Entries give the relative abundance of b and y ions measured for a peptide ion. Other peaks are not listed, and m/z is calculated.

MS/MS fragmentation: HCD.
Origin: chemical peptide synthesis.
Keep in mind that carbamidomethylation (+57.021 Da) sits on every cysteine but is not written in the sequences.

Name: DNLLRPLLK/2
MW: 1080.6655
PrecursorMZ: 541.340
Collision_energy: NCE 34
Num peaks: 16
147.11 100 y1
230.08 100 b2
260.20 38 y2
343.16 31 b3
355.20 12 b6^2
411.75 3 b7^2
426.81 12 y7^2
468.29 6 b8^2
470.33 28 y4
483.83 44 y8^2
612.35 31 b5
626.43 44 y5
739.52 78 y6
822.48 62 b7
852.60 31 y7
935.57 66 b8

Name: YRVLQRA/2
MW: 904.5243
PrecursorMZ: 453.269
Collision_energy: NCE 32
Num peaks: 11
246.16 6 y2
320.17 25 b2
330.70 3 b5^2
371.74 13 y6^2
374.21 21 y3
408.75 28 b6^2
419.24 15 b3
487.30 45 y4
532.32 44 b4
586.37 100 y5
660.38 48 b5

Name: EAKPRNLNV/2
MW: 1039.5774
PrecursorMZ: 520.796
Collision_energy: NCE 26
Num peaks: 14
118.09 3 y1
201.09 3 b2
232.13 9 y2
329.18 3 b3
405.24 3 b7^2
420.76 25 y7^2
456.27 20 y8^2
462.26 36 b8^2
615.36 3 y5
696.38 3 b6
712.41 100 y6
809.46 7 b7
840.51 9 y7
923.51 4 b8

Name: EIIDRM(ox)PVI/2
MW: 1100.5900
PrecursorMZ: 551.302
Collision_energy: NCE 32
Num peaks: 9
132.10 36 y1
243.13 50 b2
328.22 13 y3
387.69 11 b6^2
627.35 13 b5
746.39 45 y6
774.38 45 b6
859.47 100 y7
970.50 12 b8

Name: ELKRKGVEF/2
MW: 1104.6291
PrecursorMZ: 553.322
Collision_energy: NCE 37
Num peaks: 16
166.09 82 y1
243.13 5 b2
295.13 9 y2
406.26 45 b7^2
432.26 23 y7^2
470.78 100 b8^2
488.80 36 y8^2
527.33 14 b4
579.31 12 y5
655.42 21 b5
712.45 16 b6
735.41 42 y6
811.51 40 b7
863.51 74 y7
940.56 24 b8
976.59 8 y8

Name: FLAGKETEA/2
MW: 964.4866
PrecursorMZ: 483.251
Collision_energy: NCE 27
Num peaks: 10
261.16 33 b2
332.20 3 b3
409.72 2 y8^2
438.73 1 b8^2
577.28 2 y5
634.30 16 y6
705.34 100 y7
747.40 3 b7
818.43 11 y8
876.45 3 b8

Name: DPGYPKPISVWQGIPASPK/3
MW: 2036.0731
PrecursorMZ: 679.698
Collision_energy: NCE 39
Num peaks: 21
147.11 14 y1
213.09 32 b2
244.17 72 y2
250.15 8 y5^2
270.11 52 b3
331.20 34 y3
402.23 5 y4
433.17 13 b4
499.29 100 y5
530.22 2 b5
612.37 5 y6
658.32 2 b6
669.39 32 y7
754.44 1 y14^2
797.45 10 y8
868.46 2 b8
955.49 6 b9
983.53 6 y9
1054.56 8 b10
1169.63 2 y11
1379.77 2 y13

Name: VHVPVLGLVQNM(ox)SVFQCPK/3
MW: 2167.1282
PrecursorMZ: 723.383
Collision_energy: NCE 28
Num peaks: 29
147.11 11 y1
237.13 60 b2
244.17 27 y2
336.20 86 b3
351.72 5 b7^2
404.20 38 y3
408.26 18 b8^2
457.79 14 b9^2
506.73 5 y8^2
532.25 22 y4
563.75 5 y9^2
578.85 6 b11^2
627.78 17 y10^2
645.41 22 b6
652.36 5 b12^2
679.32 87 y5
695.88 6 b13^2
702.43 77 b7
778.39 35 y6
815.51 100 b8
818.95 5 b15^2
865.42 73 y7
914.58 41 b9
916.97 16 y16^2
1012.46 21 y8
1042.64 18 b10
1126.50 37 y9
1156.68 5 b11
1254.56 24 y10

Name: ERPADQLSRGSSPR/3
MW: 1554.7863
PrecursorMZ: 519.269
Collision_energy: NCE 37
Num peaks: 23
175.12 23 y1
272.17 5 y2
285.14 1 b5^2
286.15 18 b2
349.17 2 b6^2
359.20 1 y3
373.70 3 y7^2
430.24 1 y8^2
446.24 4 y4
454.24 3 b4
494.27 74 y9^2
503.26 23 y5
527.28 3 b9^2
551.78 13 y10^2
555.79 2 b10^2
569.27 42 b5
587.30 19 y11^2
599.30 3 b11^2
635.83 100 y12^2
642.82 13 b12^2
691.34 2 b13^2
697.33 17 b6
810.41 4 b7

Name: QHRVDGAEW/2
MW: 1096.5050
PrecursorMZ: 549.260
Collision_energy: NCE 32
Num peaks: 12
205.10 100 y1
334.14 9 y2
382.69 8 b7^2
422.23 9 b3
447.21 33 b8^2
485.23 7 y8^2
521.29 9 b4
636.32 36 b5
693.34 17 b6
764.38 52 b7
832.39 30 y7
893.42 78 b8

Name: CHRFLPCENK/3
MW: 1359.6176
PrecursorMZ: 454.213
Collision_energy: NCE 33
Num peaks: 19
147.11 60 y1
227.60 26 b3^2
261.16 36 y2
298.10 21 b2
301.14 59 b4^2
324.14 30 y5^2
357.68 47 b5^2
390.20 12 y3
406.21 18 b6^2
454.20 31 b3
486.22 11 b7^2
532.27 10 y8^2
550.23 41 y4
550.74 4 b8^2
600.80 17 y9^2
601.27 54 b4
647.28 100 y5
714.35 66 b5
971.43 3 b7

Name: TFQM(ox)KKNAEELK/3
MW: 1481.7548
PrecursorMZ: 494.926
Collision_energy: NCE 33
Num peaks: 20
147.11 94 y1
249.12 43 b2
260.20 100 y2
377.18 8 b3
389.24 11 y3
416.23 14 y7^2
447.73 8 b7^2
480.28 17 y8^2
483.25 5 b8^2
518.28 17 y4
553.80 48 y9^2
589.32 36 y5
612.29 17 b10^2
617.83 51 y10^2
691.36 57 y11^2
703.36 65 y6
831.46 38 y7
894.45 16 b7
959.55 30 y8
1106.59 6 y9

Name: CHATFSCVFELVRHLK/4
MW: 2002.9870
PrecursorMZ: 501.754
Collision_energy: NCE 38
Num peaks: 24
147.11 41 y1
260.20 18 y2
298.10 100 b2
309.13 2 b5^2
326.72 1 y5^2
352.64 11 b6^2
369.13 64 b3
383.26 10 y6^2
397.26 15 y3
447.78 18 y7^2
470.18 67 b4
521.31 67 y8^2
553.36 25 y4
570.85 27 y9^2
617.25 26 b5
650.86 13 y10^2
652.43 35 y5
694.38 5 y11^2
704.28 11 b6
765.51 48 y6
864.31 5 b7
894.55 45 y7
1041.62 38 y8
1140.69 3 y9